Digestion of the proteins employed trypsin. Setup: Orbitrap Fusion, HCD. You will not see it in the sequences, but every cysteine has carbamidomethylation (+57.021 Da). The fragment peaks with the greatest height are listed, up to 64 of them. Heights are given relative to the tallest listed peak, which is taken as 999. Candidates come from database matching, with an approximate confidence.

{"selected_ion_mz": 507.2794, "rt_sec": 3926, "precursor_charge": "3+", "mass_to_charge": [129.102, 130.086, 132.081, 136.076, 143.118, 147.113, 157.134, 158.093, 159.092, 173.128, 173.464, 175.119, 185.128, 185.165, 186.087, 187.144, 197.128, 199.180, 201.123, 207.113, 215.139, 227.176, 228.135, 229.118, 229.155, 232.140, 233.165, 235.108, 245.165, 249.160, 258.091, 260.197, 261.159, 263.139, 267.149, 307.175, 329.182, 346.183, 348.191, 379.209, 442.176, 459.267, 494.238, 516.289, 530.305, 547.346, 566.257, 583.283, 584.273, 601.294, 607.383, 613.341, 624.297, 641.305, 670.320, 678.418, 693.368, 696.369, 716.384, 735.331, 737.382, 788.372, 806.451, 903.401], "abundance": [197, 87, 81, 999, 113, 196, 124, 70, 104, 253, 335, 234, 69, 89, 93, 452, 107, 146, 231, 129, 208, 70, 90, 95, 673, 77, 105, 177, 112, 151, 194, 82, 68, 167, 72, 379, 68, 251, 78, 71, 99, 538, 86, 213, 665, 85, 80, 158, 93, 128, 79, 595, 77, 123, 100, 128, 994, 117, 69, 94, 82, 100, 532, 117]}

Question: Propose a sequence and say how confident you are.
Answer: TLNANSIIYALNGR
Probability: 0.99

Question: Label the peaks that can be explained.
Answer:
mz,ion
175.119,y1
232.140,y2
346.183,y3
459.267,y4
530.305,y5
693.368,y6
806.451,y7
215.139,b2
329.182,b3
601.294,b6
158.093,y1-NH3
197.128,b2-H2O
583.283,b6-H2O
584.273,b6-NH3
696.369,b7-H2O
187.144,a2
157.134,AL-CO internal
173.128,SI-CO internal
185.128,AL internal
186.087,NA internal
199.180,II-CO internal
201.123,SI internal
207.113,YA-CO internal
227.176,II internal
228.135,LN internal
235.108,YA internal
348.191,IYA internal
136.076,imm. Y

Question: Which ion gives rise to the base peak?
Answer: m/z 136.076: imm. Y, the immonium ion of tyrosine.

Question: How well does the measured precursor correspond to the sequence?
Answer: Expected m/z 507.2791; deviation +0.6 ppm.

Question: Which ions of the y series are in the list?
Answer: y1, y2, y3, y4, y5, y6 and y7.